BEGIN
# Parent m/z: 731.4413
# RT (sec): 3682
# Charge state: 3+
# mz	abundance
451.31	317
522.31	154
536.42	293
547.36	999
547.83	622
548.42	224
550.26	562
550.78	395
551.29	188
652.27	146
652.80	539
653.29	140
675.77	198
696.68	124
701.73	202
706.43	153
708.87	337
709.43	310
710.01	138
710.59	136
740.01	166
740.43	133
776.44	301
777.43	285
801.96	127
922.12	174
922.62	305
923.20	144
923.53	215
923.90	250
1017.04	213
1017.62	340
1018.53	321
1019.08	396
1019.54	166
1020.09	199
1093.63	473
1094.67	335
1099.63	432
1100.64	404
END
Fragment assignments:
mz,ion
451.31,y1
547.36,b4++
550.26,y7++
708.87,b7++
776.44,y4
1093.63,b4
1094.67,b4 M+1
1099.63,y7
Shortlist:
* (tmtpro)-NK(tmtpro)IEPPEPIDK(tmtpro) [high]
Monoisotopic mass: 2191.3034 Da
Precursor error: -0.6 ppm
From protein: Glutamine synthetase (KY5_2186, A0A291Q6Z0)
Residues: 385-395
Protein's organism: Streptomyces formicae

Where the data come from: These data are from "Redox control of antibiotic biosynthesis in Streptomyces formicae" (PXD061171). The sample is from Streptomyces formicae. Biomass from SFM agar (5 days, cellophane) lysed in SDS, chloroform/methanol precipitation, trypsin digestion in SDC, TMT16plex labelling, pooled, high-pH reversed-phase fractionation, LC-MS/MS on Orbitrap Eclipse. Sample conditions: material: whole-cell biomass; medium: SFM agar; time: 5 days growth. Proteolytic enzyme: trypsin. The fragmentation method was CID, and the measurements were made on Orbitrap Eclipse. Fragment m/z values are accurate only to about 0.5.